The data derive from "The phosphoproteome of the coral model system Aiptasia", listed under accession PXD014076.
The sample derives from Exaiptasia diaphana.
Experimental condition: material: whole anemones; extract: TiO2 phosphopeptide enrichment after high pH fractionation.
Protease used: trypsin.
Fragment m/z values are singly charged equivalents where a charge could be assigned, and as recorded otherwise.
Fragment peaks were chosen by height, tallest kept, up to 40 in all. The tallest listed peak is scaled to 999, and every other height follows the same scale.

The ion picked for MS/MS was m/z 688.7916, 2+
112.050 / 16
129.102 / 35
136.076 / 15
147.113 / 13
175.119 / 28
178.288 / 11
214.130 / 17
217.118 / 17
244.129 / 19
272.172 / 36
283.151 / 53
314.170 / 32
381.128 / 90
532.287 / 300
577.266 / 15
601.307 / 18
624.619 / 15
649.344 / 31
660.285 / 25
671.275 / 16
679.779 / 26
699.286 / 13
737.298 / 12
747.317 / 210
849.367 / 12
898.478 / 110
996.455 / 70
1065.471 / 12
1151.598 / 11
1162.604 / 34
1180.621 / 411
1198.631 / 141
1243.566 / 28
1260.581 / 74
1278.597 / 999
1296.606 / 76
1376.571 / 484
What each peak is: y1 175.119, y4 532.287, y5 699.286, y8 996.455, y10²⁺ 660.285, b2 214.130, b3 381.128, y5-H3PO4 601.307, y8-H3PO4 898.478, y9-H3PO4 1065.471, b3-H3PO4 283.151, b7-H3PO4 747.317, parent-H2O²⁺ 679.779, parent 1376.571, imm. Y 136.076
Proposed sequence: GRS(ph)PSIS(ph)PPYR (confidence 99%)
Modifications: phosphorylation on S3 and phosphorylation on S7
Calculated mass: 1375.5687 Da
Error: -0.0 ppm
Explained intensity: 42%
Cleavages seen: 6 of 10
From protein: Calcium homeostasis endoplasmic reticulum protein-like (A0A913WXP4)
Residues the ladder does not order: P4-I6, P8-Y10